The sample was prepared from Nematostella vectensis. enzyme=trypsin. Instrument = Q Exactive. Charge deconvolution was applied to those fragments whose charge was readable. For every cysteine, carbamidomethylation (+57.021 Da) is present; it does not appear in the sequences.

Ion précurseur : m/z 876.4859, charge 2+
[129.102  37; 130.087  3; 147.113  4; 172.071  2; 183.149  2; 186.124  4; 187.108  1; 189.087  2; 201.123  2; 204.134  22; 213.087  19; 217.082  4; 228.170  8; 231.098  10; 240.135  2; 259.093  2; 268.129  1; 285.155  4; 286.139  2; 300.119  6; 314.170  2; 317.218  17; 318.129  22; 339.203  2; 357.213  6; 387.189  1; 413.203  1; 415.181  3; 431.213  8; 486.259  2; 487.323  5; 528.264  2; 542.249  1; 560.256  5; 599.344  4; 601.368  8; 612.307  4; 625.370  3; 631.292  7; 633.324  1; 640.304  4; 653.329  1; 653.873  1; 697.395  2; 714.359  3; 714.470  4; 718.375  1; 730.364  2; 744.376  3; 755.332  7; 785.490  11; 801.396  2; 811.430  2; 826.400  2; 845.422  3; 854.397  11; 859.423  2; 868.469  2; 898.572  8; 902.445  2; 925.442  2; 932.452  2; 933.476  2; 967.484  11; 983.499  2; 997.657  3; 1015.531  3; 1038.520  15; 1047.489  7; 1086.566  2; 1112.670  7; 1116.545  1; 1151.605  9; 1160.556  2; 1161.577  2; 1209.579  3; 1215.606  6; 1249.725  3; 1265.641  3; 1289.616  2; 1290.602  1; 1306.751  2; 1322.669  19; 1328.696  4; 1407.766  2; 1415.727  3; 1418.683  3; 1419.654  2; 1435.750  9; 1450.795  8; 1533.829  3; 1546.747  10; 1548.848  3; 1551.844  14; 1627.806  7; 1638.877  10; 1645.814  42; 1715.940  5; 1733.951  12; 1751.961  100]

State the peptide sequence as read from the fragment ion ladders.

The precursor's neutral mass is 1750.957 Da, given m/z 876.4859 and charge 2+.

y series, reading in from the C-terminus, initial value water plus a proton (19.018):
y1 147.113: +128.095 = K
y2 204.134: +57.021 = G
y3 317.218: +113.084 = L/I
y5 487.323: +170.105 = a mass that would fit A + V, or G + L/I
y6 601.368: +114.045 = N
y8 785.490: +184.122 = a mass that would fit A + L/I
y9 898.572: +113.082 = L/I
y11 1112.670: +214.098 = a mass that would fit D + V
y12 1249.725: +137.055 = H
y13 1306.751: +57.026 = G
y15 1450.795: +144.044 = a mass that would fit G + S
y16 1551.844: +101.049 = T
y17 1638.877: +87.033 = S
Subtracting the last y ion from MH+: 113.09 = L/I

b series | from N-terminus | start H+ (1.007):
b2 201.123: +200.116 = a mass that would fit L/I + S, or T + V
b 640.304: +439.181 = an unresolved gap
b 755.332: +115.028 = D
b 854.397: +99.065 = V
b 967.484: +113.087 = L/I
b 1038.520: +71.036 = A
b 1151.605: +113.085 = L/I
b 1265.641: +114.036 = N
b 1322.669: +57.028 = G
b 1435.750: +113.081 = L/I
b 1548.848: +113.098 = L/I
What remains between the final b ion and the whole peptide (MH+, less water)? 185.11 = a mass that would fit G + K

These steps get as far as LST{144.044}GHDVLALNGLLGK, leaving the gaps open. Leu and Ile weigh the same, so both are written L.

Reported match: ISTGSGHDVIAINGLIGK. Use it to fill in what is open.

Gap 144.044 -> GS (144.053)
The peptide's calculated mass is 1750.958 Da.

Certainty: near certain
Matched peaks:
parent	1751.961
y1-H2O	129.102
y2	204.134
b14	1322.669
y3	317.218
b11	1038.520
y16	1551.844
b9	854.397
b10	967.484
y8	785.490
y17	1638.877
b15	1435.750
b12	1151.605
y15	1450.795
y6	601.368
y9	898.572
b8	755.332
y11	1112.670
y5	487.323
a7	612.307
b7	640.304
internal-ING	285.155
y2-H2O	186.124
y1	147.113
y12(2+)	625.370
y16-H2O	1533.829
y1-NH3	130.087
y12	1249.725
b13	1265.641
b16	1548.848
a9	826.400
y13	1306.751
y14(2+)	697.395
y17-NH3(2+)	811.430
b2	201.123
a15	1407.766
b13(2+)	633.324
y2-NH3	187.108
y13(2+)	653.873
b15(2+)	718.375
b14-NH3(2+)	653.329